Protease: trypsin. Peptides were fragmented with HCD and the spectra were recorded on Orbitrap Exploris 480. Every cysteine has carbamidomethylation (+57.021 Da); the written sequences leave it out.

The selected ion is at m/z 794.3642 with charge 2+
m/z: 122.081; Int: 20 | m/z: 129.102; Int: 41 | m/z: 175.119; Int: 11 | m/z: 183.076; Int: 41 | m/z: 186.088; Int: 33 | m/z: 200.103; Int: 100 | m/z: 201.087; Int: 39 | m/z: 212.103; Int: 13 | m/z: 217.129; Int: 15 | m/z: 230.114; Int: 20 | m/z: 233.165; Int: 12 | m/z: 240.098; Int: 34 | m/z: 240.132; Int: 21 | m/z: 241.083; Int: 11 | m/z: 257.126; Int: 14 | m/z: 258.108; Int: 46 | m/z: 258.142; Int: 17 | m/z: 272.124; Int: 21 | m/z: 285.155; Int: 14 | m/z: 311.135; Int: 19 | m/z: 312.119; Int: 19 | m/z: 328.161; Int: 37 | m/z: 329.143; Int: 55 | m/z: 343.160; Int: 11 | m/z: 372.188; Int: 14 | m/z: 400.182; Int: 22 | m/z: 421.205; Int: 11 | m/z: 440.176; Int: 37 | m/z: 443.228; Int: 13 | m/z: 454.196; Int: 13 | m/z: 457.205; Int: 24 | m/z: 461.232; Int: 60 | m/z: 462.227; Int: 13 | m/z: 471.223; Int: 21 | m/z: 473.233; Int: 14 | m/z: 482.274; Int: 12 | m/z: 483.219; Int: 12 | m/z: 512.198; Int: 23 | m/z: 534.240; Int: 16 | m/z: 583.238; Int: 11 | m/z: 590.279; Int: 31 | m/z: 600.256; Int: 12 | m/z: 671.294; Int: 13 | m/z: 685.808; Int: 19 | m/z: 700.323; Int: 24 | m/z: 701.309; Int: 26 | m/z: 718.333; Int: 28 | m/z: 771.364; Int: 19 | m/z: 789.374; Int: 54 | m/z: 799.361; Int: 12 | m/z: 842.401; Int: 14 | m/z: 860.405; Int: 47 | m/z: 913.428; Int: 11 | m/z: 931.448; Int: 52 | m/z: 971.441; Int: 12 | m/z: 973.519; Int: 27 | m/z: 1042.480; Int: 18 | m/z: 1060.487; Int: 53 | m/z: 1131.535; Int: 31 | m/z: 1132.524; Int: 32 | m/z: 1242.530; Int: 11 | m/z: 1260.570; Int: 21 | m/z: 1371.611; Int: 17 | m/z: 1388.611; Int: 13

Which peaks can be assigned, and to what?
461.232: y5+
590.279: y6+
718.333: y7+
789.374: y8+
860.405: y9+
931.448: y10+
1060.487: y11+
1131.535: y12+
1260.570: y13+
1388.611: y14+
200.103: b2+
328.161: b3+
457.205: b4+
799.361: b8+
201.087: y2-H2O+
258.108: y3-H2O+
443.228: y5-H2O+
700.323: y7-H2O+
701.309: y7-NH3+
771.364: y8-H2O+
842.401: y9-H2O+
913.428: y10-H2O+
1042.480: y11-H2O+
1371.611: y14-NH3+
685.808: y14-H2O++
183.076: b2-NH3+
311.135: b3-NH3+
440.176: b4-NH3+
257.126: int. QQ
272.124: int. AEA
329.143: int. QEA
343.160: int. AEAA
372.188: int. EKGG
400.182: int. AAQE

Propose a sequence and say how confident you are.
AQQEAEAAAQEKGGEA (confidence 0.99)

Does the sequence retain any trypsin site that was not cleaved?
The enzyme failed to cut after K12, giving a count of 1.

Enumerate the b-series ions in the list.
b2, b3, b4 and b8.

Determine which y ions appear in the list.
y5, y6, y7, y8, y9, y10, y11, y12, y13 and y14.

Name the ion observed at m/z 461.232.
The identity of the m/z 461.232 peak is y5+: the last 5 residues (KGGEA), charge 1+.